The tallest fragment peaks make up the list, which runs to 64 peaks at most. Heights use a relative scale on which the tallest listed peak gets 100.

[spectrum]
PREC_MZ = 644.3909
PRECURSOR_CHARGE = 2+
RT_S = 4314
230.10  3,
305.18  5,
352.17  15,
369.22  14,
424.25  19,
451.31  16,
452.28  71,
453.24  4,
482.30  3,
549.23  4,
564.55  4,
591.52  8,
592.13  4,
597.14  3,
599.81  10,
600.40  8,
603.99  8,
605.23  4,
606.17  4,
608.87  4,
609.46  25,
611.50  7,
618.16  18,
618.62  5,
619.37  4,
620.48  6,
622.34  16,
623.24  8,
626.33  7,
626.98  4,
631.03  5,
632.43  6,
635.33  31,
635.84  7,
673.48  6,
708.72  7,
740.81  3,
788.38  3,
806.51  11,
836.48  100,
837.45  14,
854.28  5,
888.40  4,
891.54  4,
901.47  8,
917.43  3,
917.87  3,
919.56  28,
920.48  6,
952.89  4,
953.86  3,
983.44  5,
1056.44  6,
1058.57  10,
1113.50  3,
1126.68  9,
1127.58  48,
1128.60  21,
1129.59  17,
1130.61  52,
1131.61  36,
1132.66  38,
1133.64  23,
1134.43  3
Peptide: [TMTpro]-FPVGTIPPR 95%
Elemental formula: C55[13C]7H99N13[15N]2O14
Calculated monoisotopic mass: 1286.7671 Da
Mass error: +0.1 ppm
Source protein: DNA-directed RNA polymerase subunit beta' (rpoC, A0A291QEE4)
Taxon: Streptomyces formicae
Observed mass: 1286.767 Da
What each peak is:
369.22 y3+
482.30 y4+
836.48 y8+
452.28 b1+
549.23 b2+
806.51 b5+
919.56 b6+
352.17 y3-NH3+
622.34 y6-H2O+
788.38 b5-H2O+
901.47 b6-H2O+
424.25 a1+
620.48 a3+
891.54 a6+
635.33 prec-H2O++
453.24 b1+ isotope
623.24 y6-H2O+ isotope
837.45 y8+ isotope
920.48 b6+ isotope

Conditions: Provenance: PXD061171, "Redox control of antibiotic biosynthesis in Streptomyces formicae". Derived from Streptomyces formicae. Sample conditions: material: whole-cell biomass; medium: SFM agar; time: 5 days growth. The proteins were cleaved with trypsin. Instrument and fragmentation method: Orbitrap Eclipse, CID. Fragments were measured at unit resolution, so match them within 0.5 m/z.